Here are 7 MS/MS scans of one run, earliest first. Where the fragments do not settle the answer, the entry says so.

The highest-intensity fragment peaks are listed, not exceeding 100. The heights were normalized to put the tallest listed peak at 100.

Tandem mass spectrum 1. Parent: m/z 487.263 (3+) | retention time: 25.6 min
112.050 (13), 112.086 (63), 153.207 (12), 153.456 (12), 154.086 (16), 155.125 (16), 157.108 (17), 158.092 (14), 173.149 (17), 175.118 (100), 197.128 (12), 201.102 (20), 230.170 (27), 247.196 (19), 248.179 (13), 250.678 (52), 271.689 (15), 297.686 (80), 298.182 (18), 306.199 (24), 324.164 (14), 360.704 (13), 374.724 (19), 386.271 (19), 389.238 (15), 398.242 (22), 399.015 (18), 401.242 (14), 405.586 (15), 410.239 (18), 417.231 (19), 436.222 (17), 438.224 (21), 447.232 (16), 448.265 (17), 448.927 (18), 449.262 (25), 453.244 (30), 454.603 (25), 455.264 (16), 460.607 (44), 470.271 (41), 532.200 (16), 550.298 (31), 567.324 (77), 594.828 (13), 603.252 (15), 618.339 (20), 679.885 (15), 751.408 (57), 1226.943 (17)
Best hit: (tmt)-RRS(ph)PSPPPTR 98%
Explained peaks: Imm-R-17 112.09 | y1-18 157.11 | y1-17 158.09 | y1 175.12 | tag ion 230.17 | b2(2+) 271.69 | b3-98(2+) 306.20 | b1 386.27 | b5-98(2+) 398.24 | b5-18(2+) 438.22 | b5(2+) 447.23 | y4-17 453.24 | p-98(3+) 454.60 | y4 470.27 | y5-17 550.30 | y5 567.32 | y7 751.41

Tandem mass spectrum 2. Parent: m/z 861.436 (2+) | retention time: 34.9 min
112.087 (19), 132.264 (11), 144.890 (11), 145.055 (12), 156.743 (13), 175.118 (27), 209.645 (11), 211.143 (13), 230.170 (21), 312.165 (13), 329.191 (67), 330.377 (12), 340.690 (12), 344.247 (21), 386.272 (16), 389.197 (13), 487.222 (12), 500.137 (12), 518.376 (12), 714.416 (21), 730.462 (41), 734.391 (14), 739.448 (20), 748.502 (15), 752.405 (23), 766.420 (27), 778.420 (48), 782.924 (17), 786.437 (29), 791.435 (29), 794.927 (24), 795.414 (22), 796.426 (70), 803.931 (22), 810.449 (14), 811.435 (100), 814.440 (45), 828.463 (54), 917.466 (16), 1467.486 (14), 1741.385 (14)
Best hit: (tmt)-RRGNDPLTSS(ph)PGR 80%; or (tmt)-RRGNDPLTS(ph)SPGR 5%; or none of these 15%
Explained peaks, taking the likeliest candidate: Imm-R-17 112.09 | y1 175.12 | tag ion 230.17 | y3-17 312.17 | y3 329.19 | b1 386.27 | y8-98 796.43 | b5-18 810.45 | b5-17 811.44 | b5 828.46

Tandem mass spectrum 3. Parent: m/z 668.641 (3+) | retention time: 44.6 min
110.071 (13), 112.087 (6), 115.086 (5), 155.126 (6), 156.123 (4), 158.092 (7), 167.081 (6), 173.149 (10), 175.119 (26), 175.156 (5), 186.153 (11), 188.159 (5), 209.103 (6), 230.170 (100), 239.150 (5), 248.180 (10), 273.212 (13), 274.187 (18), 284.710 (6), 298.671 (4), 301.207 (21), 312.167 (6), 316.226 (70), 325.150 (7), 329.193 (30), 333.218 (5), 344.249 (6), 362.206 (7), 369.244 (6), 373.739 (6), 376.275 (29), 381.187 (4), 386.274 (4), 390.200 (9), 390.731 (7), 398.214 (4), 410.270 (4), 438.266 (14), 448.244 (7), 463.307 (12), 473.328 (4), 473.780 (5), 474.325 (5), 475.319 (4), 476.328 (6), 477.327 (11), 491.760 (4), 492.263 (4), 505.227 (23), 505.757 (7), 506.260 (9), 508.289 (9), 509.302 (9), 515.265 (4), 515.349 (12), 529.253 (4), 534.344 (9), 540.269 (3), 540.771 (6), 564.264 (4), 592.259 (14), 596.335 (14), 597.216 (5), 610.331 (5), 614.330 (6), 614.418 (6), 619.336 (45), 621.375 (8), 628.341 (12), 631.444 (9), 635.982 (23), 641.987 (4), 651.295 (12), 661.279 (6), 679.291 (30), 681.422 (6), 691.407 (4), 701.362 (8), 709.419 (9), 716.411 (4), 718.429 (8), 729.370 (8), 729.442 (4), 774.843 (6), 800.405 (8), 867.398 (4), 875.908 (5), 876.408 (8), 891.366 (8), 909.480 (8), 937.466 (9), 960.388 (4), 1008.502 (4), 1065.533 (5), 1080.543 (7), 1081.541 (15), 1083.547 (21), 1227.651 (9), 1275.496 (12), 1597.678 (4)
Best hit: (tmt)-C(cam)DSSPDS(ph)AEDVRK(tmt) 99%
Explained peaks: Imm-R-17 112.09 | tag ion 230.17 | y3(2+) 316.23 | a1 362.21 | y4(2+) 373.74 | y1 376.28 | b1 390.20 | y6(2+) 473.78 | b2 505.23 | y7-98(2+) 508.29 | y2-17 515.35 | a3 564.26 | b3 592.26 | y9-98(2+) 614.33 | y3-17 614.42 | y3 631.44 | p-98(3+) 635.98 | a4 651.30 | b4-18 661.28 | b4 679.29 | y11-98(2+) 701.36 | y4-17 729.44 | b6 891.37 | b7-98 960.39 | y9-98 1227.65 | b10-98 1275.50 | y12-17 1597.68

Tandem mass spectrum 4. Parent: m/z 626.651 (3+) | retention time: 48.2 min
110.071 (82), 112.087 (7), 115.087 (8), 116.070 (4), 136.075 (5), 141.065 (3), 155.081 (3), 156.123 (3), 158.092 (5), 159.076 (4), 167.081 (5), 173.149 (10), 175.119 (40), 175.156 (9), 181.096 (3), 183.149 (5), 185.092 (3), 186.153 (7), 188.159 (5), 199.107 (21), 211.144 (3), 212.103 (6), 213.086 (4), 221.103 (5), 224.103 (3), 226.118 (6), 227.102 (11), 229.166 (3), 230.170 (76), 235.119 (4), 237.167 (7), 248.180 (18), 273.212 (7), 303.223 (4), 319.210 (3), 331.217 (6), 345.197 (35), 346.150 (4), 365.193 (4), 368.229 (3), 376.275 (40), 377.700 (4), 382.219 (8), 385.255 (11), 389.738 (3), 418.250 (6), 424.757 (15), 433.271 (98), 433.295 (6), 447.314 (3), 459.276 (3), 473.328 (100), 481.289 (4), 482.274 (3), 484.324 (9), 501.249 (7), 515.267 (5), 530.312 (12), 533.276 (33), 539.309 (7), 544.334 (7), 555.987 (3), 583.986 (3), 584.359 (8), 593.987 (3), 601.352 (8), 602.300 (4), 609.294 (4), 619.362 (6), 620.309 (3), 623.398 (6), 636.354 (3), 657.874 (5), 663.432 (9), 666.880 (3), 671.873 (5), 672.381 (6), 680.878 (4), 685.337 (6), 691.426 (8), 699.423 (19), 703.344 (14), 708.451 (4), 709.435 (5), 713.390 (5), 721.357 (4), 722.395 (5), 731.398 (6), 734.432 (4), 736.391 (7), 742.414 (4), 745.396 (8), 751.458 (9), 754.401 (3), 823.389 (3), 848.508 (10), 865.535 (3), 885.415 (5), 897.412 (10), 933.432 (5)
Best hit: (tmt)-TSDST(ph)PDPQRVPLR 95%; or (tmt)-TSDS(ph)TPDPQRVPLR 5%
Explained peaks, taking the likeliest candidate: Imm-R-17 112.09 | y1-17 158.09 | y1 175.12 | tag ion 230.17 | a1 303.22 | b1 331.22 | y3-17 368.23 | internal-PQR 382.22 | y3 385.26 | b2 418.25 | y7-17(2+) 424.76 | y7(2+) 433.27 | internal-PQRV 481.29 | y8-17(2+) 482.27 | y4 484.32 | b3-18 515.27 | b3 533.28 | y9(2+) 539.31 | p-98(3+) 593.99 | b4-18 602.30 | b4 620.31 | y5-17 623.40 | internal-PQRVPL 691.43 | b5-98 703.34 | y6-17 751.46 | y7-17 848.51 | y7 865.54

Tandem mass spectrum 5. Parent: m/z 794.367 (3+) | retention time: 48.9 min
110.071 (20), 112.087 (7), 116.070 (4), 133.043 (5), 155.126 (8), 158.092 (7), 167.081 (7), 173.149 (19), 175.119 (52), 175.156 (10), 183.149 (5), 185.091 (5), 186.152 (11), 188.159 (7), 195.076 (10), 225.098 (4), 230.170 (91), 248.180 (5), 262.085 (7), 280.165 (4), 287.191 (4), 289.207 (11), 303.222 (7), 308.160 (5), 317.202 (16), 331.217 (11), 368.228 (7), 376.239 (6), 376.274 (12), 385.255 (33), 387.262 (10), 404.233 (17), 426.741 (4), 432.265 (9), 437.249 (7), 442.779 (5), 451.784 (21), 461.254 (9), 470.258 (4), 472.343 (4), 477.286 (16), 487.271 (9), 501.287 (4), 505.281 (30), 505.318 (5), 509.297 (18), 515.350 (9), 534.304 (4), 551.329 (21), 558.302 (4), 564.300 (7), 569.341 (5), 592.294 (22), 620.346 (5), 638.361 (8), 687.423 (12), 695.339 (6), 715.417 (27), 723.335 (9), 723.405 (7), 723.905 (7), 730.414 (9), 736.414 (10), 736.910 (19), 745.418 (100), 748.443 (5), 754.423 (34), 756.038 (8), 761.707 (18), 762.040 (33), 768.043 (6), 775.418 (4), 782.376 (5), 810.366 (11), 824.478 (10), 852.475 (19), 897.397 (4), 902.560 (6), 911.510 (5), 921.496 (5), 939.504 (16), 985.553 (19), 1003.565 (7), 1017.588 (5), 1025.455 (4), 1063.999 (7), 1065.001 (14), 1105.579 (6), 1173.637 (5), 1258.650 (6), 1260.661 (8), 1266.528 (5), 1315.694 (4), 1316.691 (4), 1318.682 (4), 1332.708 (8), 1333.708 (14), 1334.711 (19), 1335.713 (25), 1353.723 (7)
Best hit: (tmt)-TTC(cam)MSSQGS(ph)DDEQIK(tmt)R 98%
Explained peaks: Imm-R-17 112.09 | Imm-C(cam) 133.04 | y1-17 158.09 | y1 175.12 | tag ion 230.17 | a1 303.22 | b1 331.22 | y4(2+) 387.26 | b2 432.27 | y5-18(2+) 442.78 | y5(2+) 451.78 | y6(2+) 509.30 | y2-17 515.35 | y7-17(2+) 558.30 | a3 564.30 | b3 592.29 | a4 695.34 | b4 723.34 | p-98(3+) 761.71 | p-98(3+) M+1 762.04 | a5 782.38 | b5 810.37 | b6 897.40 | y5 902.56 | y6 1017.59 | b7 1025.46 | y9-98 1258.65 | b10-98 1266.53

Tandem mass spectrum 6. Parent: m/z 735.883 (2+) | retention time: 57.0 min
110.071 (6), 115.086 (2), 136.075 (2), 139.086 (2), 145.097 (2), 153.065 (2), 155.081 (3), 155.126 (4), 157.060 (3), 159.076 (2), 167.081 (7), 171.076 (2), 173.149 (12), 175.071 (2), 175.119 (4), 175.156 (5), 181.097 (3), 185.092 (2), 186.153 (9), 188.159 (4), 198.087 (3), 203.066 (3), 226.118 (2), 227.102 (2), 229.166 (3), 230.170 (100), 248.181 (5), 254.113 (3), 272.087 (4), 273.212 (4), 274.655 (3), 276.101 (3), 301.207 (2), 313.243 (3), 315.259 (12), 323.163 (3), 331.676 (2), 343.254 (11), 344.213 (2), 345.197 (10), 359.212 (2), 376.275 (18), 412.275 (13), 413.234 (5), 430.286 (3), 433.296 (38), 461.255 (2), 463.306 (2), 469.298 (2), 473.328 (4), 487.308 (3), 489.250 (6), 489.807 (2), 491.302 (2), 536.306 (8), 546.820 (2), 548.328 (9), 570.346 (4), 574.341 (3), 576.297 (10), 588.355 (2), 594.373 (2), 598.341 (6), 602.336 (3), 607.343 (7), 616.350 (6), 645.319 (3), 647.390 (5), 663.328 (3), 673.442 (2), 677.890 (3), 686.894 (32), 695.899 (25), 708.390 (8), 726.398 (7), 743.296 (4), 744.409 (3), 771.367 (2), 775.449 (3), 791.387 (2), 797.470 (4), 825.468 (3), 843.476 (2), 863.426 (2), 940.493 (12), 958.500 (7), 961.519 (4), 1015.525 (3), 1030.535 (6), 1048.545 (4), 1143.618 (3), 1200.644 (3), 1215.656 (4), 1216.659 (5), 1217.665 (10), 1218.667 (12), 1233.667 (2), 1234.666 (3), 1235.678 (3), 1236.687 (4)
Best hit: (tmt)-LS(ph)GEQVDGK(tmt) 99%
Explained peaks: tag ion 230.17 | a1 315.26 | b1 343.25 | y1 376.28 | b2-98 412.28 | y2 433.30 | b3-98 469.30 | y3 548.33 | b4-98 598.34 | y4 647.39 | p-98(2+) 686.89 | b5-98 726.40 | y5 775.45 | b6-98 825.47 | b7-98 940.49 | y7 961.52 | y8-98 1030.54

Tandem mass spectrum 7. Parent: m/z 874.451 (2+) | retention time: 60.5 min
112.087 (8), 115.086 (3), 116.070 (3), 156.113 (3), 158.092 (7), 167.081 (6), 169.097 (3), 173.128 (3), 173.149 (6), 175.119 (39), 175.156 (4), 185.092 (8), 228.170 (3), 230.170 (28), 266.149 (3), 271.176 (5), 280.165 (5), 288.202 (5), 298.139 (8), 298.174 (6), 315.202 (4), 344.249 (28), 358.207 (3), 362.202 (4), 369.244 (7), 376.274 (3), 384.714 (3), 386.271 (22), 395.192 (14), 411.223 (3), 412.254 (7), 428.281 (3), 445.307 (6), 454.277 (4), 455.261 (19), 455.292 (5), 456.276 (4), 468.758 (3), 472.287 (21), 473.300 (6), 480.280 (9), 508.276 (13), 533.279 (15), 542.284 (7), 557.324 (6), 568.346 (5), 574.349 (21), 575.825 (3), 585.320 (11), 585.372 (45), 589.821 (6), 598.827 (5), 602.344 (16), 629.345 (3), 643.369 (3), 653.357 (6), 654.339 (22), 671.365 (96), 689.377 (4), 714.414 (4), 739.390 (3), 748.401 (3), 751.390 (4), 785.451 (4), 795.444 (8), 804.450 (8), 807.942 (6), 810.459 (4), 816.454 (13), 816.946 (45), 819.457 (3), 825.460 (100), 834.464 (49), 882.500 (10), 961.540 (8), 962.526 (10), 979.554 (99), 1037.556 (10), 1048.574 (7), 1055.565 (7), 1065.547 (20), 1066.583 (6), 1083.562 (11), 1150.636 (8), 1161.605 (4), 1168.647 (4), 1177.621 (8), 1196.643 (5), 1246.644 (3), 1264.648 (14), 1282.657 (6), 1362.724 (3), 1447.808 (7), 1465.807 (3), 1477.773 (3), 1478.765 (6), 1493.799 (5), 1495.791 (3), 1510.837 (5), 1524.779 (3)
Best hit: (tmt)-RSES(ph)PPAELPSLR 99%
Explained peaks: Imm-R-17 112.09 | y1-17 158.09 | internal-PS-18 167.08 | internal-PA 169.10 | y1 175.12 | internal-PS 185.09 | tag ion 230.17 | internal-PPA 266.15 | y2-17 271.18 | internal-LPS-18 280.17 | y2 288.20 | internal-PAE 298.14 | internal-LPS 298.17 | y3-17 358.21 | y7-17(2+) 384.71 | b1 386.27 | internal-PPAE 395.19 | internal-PAEL 411.22 | a2 445.31 | y4-18 454.28 | y4-17 455.26 | b2-18 455.29 | b2-17 456.28 | b7-98(2+) 468.76 | y4 472.29 | b2 473.30 | internal-PPAEL 508.28 | b8-98(2+) 533.28 | y5-17 568.35 | a3 574.35 | b3-17 585.32 | y5 585.37 | b9-98(2+) 589.82 | b3 602.34 | b4-98 671.37 | y6 714.41 | y7 785.45 | p-98(2+) 825.46 | y8 882.50 | y9-18 961.54 | y9-17 962.53 | y9 979.55 | y10-98 1048.57 | b8-98 1065.55 | y11-98 1177.62 | y12-98 1264.65 | b11-98 1362.72

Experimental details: Sample origin: Homo sapiens. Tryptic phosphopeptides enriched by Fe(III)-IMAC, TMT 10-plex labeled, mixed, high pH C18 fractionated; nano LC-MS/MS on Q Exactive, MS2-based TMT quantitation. Conditions of this sample: material: biliary tract cancer cells; strain: KKU-100; time: 15 min; extract: Fe(III)-IMAC phosphopeptide enrichment. Digest: trypsin. Acquisition instrument: Q Exactive.